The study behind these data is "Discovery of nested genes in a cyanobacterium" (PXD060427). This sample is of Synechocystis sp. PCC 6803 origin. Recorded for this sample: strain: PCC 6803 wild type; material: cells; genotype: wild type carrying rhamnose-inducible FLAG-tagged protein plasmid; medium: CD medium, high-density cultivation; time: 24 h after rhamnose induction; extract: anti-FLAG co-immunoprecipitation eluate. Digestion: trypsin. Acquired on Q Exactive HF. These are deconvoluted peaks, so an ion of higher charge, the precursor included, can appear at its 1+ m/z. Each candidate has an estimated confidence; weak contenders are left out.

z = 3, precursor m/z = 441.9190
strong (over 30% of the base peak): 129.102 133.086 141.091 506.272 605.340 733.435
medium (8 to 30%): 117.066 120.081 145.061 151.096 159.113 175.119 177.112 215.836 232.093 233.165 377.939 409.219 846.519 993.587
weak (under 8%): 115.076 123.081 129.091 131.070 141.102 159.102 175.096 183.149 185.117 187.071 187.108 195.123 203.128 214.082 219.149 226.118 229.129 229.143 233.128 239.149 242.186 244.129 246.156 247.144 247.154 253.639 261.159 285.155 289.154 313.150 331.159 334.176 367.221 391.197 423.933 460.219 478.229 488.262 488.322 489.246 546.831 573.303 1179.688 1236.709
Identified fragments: {"y1 +R": 175.119, "y2 +A": 246.156, "y3 +Y": 409.219, "y4 +P": 506.272, "y4^2+": 253.639, "y5 +V": 605.340, "y6 +K": 733.435, "y6^2+": 367.221, "y7 +I": 846.519, "y8 +F": 993.587, "y9^2+ +V": 546.831, "y10 +S": 1179.688, "y11 +G": 1236.709, "b2 +SG": 145.061, "b3 +S": 232.093, "b4 +V": 331.159, "b5 +F": 478.229, "y2-NH3": 229.129, "y4-H2O": 488.262, "y4-NH3": 489.246, "b3-H2O": 214.082, "b4-H2O": 313.150, "b5-H2O": 460.219, "b6-H2O": 573.303, "a2": 117.066, "internal-SV-CO": 159.113, "internal-SV": 187.108, "internal-VF-CO": 219.149, "internal-GSV-H2O": 226.118, "internal-FI-CO": 233.165, "internal-IK": 242.186, "internal-GSV": 244.129, "internal-VF": 247.144, "internal-FI": 261.159, "internal-SVF": 334.176, "internal-GSVF": 391.197, "internal-VFIK": 488.322, "imm(F)": 120.081}
Peptide: SGSVFIKVPYAR - 99%
Elemental formula: C62H98N16O16 | Calculated mass: 1322.7347 Da | Intensity explained: 61% | Cleavages seen: 11 of 11 | Organism: Synechocystis sp. | Order taken from the database: none